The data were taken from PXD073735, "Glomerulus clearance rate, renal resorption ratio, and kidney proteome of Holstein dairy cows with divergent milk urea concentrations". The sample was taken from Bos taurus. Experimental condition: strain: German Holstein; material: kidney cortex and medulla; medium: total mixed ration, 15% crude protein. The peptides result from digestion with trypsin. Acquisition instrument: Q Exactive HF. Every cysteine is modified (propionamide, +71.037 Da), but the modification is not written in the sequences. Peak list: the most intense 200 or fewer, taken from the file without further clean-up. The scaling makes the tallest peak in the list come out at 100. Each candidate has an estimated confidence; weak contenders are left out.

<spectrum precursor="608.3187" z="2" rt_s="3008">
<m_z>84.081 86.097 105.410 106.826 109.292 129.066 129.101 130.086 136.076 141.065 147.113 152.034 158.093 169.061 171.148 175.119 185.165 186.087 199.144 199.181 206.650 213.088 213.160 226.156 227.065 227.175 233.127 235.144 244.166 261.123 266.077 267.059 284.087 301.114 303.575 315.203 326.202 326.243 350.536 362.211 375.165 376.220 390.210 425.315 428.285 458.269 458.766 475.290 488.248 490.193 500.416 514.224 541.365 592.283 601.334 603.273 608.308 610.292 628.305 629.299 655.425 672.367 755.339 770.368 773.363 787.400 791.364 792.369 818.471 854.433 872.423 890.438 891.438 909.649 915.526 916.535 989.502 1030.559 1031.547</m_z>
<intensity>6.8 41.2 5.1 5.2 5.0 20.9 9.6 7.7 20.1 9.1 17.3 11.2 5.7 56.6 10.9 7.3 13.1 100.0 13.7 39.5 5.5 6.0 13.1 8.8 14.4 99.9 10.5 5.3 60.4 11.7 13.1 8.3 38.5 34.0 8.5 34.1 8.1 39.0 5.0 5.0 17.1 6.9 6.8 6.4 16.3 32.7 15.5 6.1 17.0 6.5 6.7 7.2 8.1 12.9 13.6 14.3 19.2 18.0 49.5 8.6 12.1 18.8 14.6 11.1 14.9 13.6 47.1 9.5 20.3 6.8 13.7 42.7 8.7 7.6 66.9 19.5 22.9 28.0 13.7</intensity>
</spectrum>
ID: GQDPYNILAPK
Conf.: probable
Runners-up: none close
Modifications: none | Chemical formula: C55H86N14O17 | Calculated mass: 1214.6295 Da | Matched intensity: 59% | Cleavages seen: 8 of 10 | From protein: Cytochrome c oxidase subunit 5B, mitochondrial (COX5B, P00428) | Location: 58-68 | Species: Bos taurus | Stretches of unproven order: G1-Q2, Y5-N6
Assignments:
186.087 → b2
227.175 → internal IL
915.526 → y8
244.166 → y2
169.061 → b2-NH3
86.097 → Imm-L/I
199.181 → internal IL-CO
284.087 → b3-NH3
315.203 → y3
301.114 → b3
458.269 → y8++
1030.559 → y9
818.471 → y7
136.076 → Imm-Y
916.535 → y8 iso1
672.367 → internal PYNILA
147.113 → y1
375.165 → internal PYN
488.248 → internal PYNI
428.285 → y4
458.766 → y8++ iso1
601.334 → internal PYNIL
261.123 → internal PY
233.127 → internal PY-CO
129.101 → y1-H2O
226.156 → y2-H2O
541.365 → y5
130.086 → y1-NH3
84.081 → Imm-K-NH3
490.193 → internal DPYN
213.088 → internal DP
158.093 → a2